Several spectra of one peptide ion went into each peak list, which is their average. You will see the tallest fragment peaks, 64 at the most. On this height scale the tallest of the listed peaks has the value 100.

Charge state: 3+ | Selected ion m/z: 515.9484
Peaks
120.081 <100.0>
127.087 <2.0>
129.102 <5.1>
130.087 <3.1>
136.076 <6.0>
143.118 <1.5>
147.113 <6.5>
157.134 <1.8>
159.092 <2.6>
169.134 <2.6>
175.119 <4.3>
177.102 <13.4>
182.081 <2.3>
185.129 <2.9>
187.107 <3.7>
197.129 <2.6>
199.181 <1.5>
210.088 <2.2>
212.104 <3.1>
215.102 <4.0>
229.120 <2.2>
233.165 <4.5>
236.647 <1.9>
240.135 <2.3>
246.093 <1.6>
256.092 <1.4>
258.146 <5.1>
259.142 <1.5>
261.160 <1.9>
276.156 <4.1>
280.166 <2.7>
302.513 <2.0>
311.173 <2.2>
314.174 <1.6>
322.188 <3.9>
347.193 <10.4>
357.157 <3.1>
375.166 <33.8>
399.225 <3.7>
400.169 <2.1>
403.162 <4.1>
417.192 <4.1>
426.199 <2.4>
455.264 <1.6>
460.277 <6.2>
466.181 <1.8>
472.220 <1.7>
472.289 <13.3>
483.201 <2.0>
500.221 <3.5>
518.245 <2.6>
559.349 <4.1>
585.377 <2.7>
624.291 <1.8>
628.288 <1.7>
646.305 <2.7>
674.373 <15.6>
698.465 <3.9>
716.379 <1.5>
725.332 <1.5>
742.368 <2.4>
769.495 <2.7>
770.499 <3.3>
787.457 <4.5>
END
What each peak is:
147.113	y1 +K
276.156	y2 +E
347.193	y3 +A
460.277	y4 +I
559.349	y5 +V
674.373	y6 +D
787.457	y7 +I
246.093	b2 +MN
417.192	b3 +K(carb)
518.245	b4 +T
129.102	y1-H2O
130.087	y1-NH3
258.146	y2-H2O
400.169	b3-NH3
628.288	b5-H2O
314.174	int(IAE)
399.225	int(DVIA)
Possible sequences:
* MNK(carb)TQLIDVIAEK: 0.95
Modifications: carbamylation on K3
Cleavages seen: 10 of 12
Residues whose order the peaks leave open: M1-N2, Q5-L6

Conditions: Sample source (organism): Escherichia coli. The spectra were recorded with HCD fragmentation.